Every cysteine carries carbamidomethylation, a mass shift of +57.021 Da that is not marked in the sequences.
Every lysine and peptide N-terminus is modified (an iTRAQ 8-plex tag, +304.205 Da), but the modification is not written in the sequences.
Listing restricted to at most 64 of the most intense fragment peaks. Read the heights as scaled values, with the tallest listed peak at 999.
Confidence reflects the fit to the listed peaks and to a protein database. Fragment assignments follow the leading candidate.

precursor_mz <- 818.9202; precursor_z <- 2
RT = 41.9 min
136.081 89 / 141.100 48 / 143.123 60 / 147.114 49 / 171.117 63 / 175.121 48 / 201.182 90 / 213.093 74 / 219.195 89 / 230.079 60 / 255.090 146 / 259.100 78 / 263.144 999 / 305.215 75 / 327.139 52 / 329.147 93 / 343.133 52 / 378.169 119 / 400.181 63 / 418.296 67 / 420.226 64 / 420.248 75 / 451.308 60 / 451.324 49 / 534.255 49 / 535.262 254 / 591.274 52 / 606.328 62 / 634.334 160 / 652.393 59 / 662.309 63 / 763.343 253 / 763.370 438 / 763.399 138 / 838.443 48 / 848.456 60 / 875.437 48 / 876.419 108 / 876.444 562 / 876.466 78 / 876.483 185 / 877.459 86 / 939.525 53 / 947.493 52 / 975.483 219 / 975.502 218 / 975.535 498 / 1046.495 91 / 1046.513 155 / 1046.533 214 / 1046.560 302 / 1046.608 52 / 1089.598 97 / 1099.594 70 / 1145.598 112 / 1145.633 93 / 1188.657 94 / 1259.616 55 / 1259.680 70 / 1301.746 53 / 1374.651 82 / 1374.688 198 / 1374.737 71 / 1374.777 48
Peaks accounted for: y2 (263.144), tag ion (305.215), internal-VND (329.147), y3 (378.169), internal-AVND (400.181), b2 (535.262), y5 (591.274), b3 (634.334), y6 (662.309), b4 (763.370), b5 (876.466), b6 (975.535), b7 (1046.560), b8 (1145.633), b9 (1259.680), b10 (1374.688)
Proposed sequence: DDVELVAVNDPF
How sure: 99%
Alternative assignments: n/a
Precursor mass error: -2.5 ppm | Intensity explained: 43% | Cleavages seen: 9 of 11 | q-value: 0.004 | Precursor neutral mass: 1635.826 Da | Cleavage: one end was not made by the enzyme | Residues the ladder does not order: D1-D2, P11-F12

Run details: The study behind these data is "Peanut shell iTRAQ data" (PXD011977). Taxon: Arachis hypogaea. Sample details: run type: fraction series; material: shell; extract: high-pH reversed-phase peptide fraction; itraq channels: mixed treatment conditions. Enzymatic digestion was performed using trypsin. The experiment used TripleTOF 5600 as its mass spectrometer.